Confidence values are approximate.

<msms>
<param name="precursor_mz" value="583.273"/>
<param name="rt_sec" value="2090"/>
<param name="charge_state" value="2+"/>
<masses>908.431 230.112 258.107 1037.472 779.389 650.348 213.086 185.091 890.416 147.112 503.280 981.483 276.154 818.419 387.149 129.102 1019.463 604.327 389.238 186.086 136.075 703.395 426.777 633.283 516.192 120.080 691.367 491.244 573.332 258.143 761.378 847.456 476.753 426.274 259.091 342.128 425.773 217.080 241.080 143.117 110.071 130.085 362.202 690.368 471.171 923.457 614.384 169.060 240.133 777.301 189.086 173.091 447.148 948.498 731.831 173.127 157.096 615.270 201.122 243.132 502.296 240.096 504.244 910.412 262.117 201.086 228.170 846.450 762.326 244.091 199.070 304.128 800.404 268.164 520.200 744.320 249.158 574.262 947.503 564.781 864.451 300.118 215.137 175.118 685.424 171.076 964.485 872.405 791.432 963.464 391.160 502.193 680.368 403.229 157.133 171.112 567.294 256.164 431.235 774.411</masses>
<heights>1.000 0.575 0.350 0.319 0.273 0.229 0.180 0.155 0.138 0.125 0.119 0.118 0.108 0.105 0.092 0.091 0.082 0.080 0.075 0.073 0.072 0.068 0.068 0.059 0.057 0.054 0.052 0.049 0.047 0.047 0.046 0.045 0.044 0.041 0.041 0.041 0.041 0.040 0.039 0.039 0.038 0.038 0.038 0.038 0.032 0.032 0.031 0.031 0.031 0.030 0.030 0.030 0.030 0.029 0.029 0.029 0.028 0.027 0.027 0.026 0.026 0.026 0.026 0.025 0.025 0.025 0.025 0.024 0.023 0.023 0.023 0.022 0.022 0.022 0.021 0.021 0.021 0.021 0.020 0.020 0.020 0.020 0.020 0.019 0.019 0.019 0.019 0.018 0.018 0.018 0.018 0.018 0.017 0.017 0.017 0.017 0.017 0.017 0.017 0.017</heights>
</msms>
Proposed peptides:
1. (+57.02)-AEEEFNIEK, likely
Observed mass: 1164.531 Da
Labelled peaks: 120.080 [immonium F], 129.102 [y1-H2O], 130.085 [y1-NH3], 147.112 [y1], 215.137 [int(IE-CO)], 230.112 [a2], 240.096 [b2-H2O], 241.080 [int(EE-H2O)], 243.132 [int(IE)], 258.107 [b2], 258.143 [y2-H2O], 259.091 [int(EE)], 262.117 [int(FN)], 276.154 [y2], 387.149 [b3], 389.238 [y3], 391.160 [int(EFN)], 503.280 [y4], 504.244 [int(EFNI)], 516.192 [b4], 520.200 [int(EEFN)], 574.262 [parent-H2O^2], 650.348 [y5], 761.378 [y6-H2O], 777.301 [b6], 779.389 [y6], 890.416 [y7-H2O], 908.431 [y7], 1019.463 [y8-H2O], 1037.472 [y8]

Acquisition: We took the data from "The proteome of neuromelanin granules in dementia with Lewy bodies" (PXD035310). Sample source (organism): Homo sapiens. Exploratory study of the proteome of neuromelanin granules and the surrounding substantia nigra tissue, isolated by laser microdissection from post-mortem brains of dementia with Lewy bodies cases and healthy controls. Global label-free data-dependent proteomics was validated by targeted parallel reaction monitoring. Enzymatic digestion was performed using trypsin. Instrument: Orbitrap Fusion Lumos, HCD.